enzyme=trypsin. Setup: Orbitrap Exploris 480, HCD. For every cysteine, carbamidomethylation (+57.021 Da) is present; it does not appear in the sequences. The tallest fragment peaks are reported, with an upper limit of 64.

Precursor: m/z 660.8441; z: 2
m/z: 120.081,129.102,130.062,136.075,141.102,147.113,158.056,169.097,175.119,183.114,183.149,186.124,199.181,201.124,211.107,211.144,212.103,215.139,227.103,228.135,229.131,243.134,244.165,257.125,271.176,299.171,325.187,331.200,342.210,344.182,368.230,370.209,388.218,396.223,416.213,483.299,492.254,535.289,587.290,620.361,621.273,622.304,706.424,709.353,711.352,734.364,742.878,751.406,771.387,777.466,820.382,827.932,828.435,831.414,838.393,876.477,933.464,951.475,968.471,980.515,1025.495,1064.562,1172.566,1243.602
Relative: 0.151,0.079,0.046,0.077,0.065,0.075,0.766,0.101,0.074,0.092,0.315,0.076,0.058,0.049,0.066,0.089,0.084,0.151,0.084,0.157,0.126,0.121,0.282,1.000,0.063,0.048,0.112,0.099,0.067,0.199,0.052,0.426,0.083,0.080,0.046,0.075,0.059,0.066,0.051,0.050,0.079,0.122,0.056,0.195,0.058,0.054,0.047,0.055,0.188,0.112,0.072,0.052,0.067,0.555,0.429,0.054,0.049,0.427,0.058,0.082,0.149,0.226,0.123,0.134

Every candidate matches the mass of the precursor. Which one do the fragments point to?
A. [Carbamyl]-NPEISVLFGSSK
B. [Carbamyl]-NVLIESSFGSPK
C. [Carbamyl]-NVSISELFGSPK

The answer is B, [Carbamyl]-NVLIESSFGSPK. b and y ions matched in the spectrum: 2 for A, 13 for B and 9 for C.

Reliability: very likely, 90%
Assigned peaks: 147.113 (y1); 244.165 (y2); 331.200 (y3); 388.218 (y4); 535.289 (y5); 709.353 (y7); 838.393 (y8); 951.475 (y9); 1064.562 (y10); 158.056 (b1); 257.125 (b2); 370.209 (b3); 933.464 (b8); 129.102 (y1-18); 820.382 (y8-18); 130.062 (a1); 229.131 (a2); 342.210 (a3); 215.139 (int(IE-28)); 243.134 (int(IE)); 120.081 (F immonium)